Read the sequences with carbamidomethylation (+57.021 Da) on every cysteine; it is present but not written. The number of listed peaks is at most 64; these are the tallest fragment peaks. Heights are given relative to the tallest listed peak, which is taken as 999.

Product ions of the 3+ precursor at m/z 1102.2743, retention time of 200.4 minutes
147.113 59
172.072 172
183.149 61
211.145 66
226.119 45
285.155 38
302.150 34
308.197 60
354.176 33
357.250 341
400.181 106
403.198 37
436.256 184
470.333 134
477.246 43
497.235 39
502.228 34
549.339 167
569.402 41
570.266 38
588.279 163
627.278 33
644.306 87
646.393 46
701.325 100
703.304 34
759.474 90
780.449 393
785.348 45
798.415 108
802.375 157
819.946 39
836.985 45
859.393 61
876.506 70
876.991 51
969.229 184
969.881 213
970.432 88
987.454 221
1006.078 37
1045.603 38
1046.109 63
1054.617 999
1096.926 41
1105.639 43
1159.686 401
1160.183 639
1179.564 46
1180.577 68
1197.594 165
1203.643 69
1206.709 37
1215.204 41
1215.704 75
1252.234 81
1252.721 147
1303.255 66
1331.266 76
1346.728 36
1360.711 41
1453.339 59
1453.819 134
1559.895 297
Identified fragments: {"y1": 147.113, "b2": 172.072, "internal-PL-CO": 183.149, "internal-PL": 211.145, "internal-QP": 226.119, "b3": 285.155, "internal-PFG": 302.150, "internal-PLP": 308.197, "internal-PQQ": 354.176, "y3": 357.250, "b4": 400.181, "internal-PFGT": 403.198, "internal-QPLP": 436.256, "y4": 470.333, "b5": 497.235, "internal-PPLQI": 549.339, "y5": 569.402, "internal-PFGTGQ": 588.279, "b6-NH3": 627.278, "b6": 644.306, "internal-PLPPLQ": 646.393, "b7": 701.325, "y14²⁺": 780.449, "b8-NH3": 785.348, "b8": 802.375, "y15²⁺": 836.985, "b9": 859.393, "b10-NH3": 970.432, "b10": 987.454, "y18²⁺": 1006.078, "y19-H2O²⁺": 1045.603, "y19-NH3²⁺": 1046.109, "y19²⁺": 1054.617, "y21²⁺": 1159.686, "y21²⁺ iso1": 1160.183, "b12-NH3": 1180.577, "b12": 1197.594, "y11": 1206.709, "y22-NH3²⁺": 1215.204, "y22-NH3²⁺ iso1": 1215.704, "y23²⁺": 1252.234, "y25²⁺": 1331.266, "y14": 1559.895}
Proposed peptide: GNLDPFGTGQPLPPLQIPQQTAQHSIVLPLK
Chance of being right: 0.99
Mass error: +0.9 ppm | Cleavages seen: 18 of 30 | From protein: Protein transport protein Sec31A (SEC31A, O94979) | Residues: 354-384 | Species: Homo sapiens | Precursor neutral mass: 3303.801 Da

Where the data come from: The sample derives from Homo sapiens. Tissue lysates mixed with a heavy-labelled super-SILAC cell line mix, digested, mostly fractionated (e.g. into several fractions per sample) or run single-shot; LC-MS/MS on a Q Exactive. Acquired with HCD fragmentation.